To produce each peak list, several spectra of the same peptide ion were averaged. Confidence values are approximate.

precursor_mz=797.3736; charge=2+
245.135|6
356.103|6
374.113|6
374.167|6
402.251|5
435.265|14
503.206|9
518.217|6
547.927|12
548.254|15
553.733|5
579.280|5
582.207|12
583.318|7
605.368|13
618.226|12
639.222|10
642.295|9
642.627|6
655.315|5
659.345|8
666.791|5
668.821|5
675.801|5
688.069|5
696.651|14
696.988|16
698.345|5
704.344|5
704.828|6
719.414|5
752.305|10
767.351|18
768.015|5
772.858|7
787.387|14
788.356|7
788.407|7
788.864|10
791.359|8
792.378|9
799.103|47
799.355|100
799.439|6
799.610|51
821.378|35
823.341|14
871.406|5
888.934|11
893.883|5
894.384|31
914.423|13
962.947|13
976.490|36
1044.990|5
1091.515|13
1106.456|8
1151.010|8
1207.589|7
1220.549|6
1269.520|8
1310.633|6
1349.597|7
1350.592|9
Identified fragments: 245.135: b2 | 374.167: b3 | 435.265: y3 | 503.206: b4 | 605.368: y5 | 618.226: b5 | 666.791: y11-NH3++ | 719.414: y6 | 788.356: parent-H2O++ | 788.864: parent-NH3++ | 976.490: y8 | 1091.515: y9 | 1220.549: y10 | 1349.597: y11 | 1350.592: y11 13C
Ranking: {"MIEEDPC[Carbamidomethyl]NGLFLR": "99%"}
Modifications: carbamidomethylation on C7
Calculated mass: 1592.7327 Da
Matched intensity: 20%
Cleavages seen: 7 of 12
Residues the ladder does not order: M1-I2, P6-C7, G9-L10, F11-R13

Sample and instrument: Species sampled: Zea mays. Fragmentation: CID.